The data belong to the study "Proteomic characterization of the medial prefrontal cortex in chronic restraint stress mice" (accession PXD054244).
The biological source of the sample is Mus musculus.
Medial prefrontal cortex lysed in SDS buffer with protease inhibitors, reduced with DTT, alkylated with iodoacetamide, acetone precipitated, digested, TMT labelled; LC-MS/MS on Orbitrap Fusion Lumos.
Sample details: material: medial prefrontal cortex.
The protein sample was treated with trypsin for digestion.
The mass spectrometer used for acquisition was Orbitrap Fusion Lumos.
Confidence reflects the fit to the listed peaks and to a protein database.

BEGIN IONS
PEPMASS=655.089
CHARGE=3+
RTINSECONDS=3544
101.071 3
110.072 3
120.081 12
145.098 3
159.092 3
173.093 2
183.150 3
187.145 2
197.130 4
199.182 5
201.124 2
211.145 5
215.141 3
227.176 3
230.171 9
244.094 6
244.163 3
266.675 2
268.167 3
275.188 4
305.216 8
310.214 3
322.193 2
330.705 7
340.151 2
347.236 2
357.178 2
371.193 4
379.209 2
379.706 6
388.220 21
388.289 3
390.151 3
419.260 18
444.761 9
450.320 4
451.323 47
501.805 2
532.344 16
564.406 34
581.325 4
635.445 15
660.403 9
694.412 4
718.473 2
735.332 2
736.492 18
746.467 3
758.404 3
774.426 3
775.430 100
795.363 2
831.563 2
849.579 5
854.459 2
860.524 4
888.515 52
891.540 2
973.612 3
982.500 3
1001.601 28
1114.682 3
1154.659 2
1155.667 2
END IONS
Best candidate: [TMTpro]-NLQNLLILTAIK[TMTpro] with an M+1 precursor
Estimated confidence: fairly confident
Other candidates: [TMTpro]-RALQVEIERLK[TMTpro] (doubtful)
Another sequence also explains some of the peaks.
Modifications: a TMTpro tag on the N-terminus and a TMTpro tag on K12 | Molecular formula: C78[13C]14H162N18[15N]4O23 | Calculated monoisotopic mass: 1961.2534 Da | Intensity explained: 32% | Measured neutral mass: 1962.245 Da (M+1 peak)
Peak labels, assuming the first:
y1 451.32
y2 564.41
y3 635.45
y4 736.49
y5 849.58
b1 419.26
b2 532.34
b3 660.40
y5-H2O 831.56
Imm-Q 101.07
tag ion 305.22